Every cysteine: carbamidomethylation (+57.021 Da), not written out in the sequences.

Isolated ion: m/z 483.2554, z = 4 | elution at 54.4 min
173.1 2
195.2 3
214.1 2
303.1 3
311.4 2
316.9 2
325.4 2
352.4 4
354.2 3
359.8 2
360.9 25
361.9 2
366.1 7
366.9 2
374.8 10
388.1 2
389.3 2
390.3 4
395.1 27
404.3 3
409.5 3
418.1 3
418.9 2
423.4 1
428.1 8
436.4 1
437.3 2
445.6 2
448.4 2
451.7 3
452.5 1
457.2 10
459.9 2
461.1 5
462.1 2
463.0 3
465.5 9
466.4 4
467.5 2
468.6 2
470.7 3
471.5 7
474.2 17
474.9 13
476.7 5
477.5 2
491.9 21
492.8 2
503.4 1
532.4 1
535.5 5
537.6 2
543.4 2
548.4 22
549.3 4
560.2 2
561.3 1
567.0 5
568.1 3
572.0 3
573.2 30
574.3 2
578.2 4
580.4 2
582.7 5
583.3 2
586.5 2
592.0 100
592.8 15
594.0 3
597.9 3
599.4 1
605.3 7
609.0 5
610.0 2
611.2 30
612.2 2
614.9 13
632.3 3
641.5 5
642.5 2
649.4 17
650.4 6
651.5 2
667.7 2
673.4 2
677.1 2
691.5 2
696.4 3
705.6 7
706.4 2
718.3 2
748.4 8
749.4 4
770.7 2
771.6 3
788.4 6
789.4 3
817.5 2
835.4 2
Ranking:
  VNIHGGAVSIGHPIGMSGAR (very high, 99%)
Modifications: none; Formula: C82H136N28O24S; Calculated mass: 1929.0003 Da; Bond coverage: 9 of 19; Protein's organism: Magallana gigas; Order taken from the database: I3-A7, G11-H12, P13-M16, G18-R20
Identified fragments: y12^2+ = 592.0 | y18^3+ = 573.2 | y19^3+ = 611.2 | y12^3+ or y8^2+ = 395.1 | y11^2+ = 548.4 | y10^2+ = 491.9 | b7 = 649.4 | b10^2+ = 474.9 | b8^2+ = 374.8 | y13^3+ = 428.1 | b8 = 748.4 | y8 = 788.4 | b7 isotope = 650.4 | b8 isotope = 749.4 | y4 = 390.3 | y8 isotope = 789.4 | y3 = 303.1 | b2 = 214.1

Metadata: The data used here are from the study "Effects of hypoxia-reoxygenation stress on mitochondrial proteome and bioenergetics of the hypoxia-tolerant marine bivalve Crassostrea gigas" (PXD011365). Material from Magallana gigas was analysed. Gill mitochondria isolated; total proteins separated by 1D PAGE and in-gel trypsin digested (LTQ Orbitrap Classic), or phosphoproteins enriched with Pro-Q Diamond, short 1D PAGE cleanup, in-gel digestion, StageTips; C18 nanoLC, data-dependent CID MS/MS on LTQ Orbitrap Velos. Recorded for this sample: material: gill mitochondria; extract: phosphoprotein-enriched mitochondrial proteins. Protease: trypsin. Fragmentation mode: CID. Fragment masses are of low resolution, good to about 0.5 m/z.